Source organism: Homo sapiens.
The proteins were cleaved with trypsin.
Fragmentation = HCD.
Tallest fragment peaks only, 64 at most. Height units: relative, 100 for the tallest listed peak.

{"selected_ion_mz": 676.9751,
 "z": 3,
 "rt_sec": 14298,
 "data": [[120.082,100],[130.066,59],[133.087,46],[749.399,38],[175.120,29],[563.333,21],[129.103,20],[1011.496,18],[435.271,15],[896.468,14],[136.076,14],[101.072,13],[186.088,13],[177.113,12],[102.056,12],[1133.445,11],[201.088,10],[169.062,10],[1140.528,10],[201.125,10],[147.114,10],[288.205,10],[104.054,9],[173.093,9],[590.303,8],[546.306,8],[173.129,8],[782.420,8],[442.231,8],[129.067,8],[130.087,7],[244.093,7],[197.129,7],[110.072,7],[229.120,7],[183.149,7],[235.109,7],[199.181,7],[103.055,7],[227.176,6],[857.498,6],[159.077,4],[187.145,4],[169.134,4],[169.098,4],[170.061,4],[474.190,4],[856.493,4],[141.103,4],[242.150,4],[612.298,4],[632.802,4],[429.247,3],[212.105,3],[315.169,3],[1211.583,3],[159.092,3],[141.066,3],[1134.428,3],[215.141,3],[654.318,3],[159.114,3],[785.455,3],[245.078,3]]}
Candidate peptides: {"GQN(+0.98)DLMGTAEDFADQFLR": "almost certain"}
Mods: deamidation on N3
Monoisotopic mass: 2027.8895 Da
Explained intensity: 53%
Bonds covered: 9 of 17
From protein: Surfeit locus protein 4 (SURF4, O15260)
Protein positions: 2-19
Protein's organism: Homo sapiens
Fragment assignments: immonium F 120.082, y6 749.399, y1 175.120, y4 563.333, y8 1011.496, y3 435.271, y7 896.468, immonium Q 101.072, b2 186.088, immonium E 102.056, b11 1133.445, internal-AE 201.088, b2-NH3 169.062, internal-DL-CO 201.125, y2 288.205, immonium M 104.054, internal-TA 173.093, y4-NH3 546.306, internal-QN(+0.98) 244.093, internal-DL 229.120, internal-GT 159.077, y10 1211.583, internal-GT-H2O 141.066, internal-ED 245.078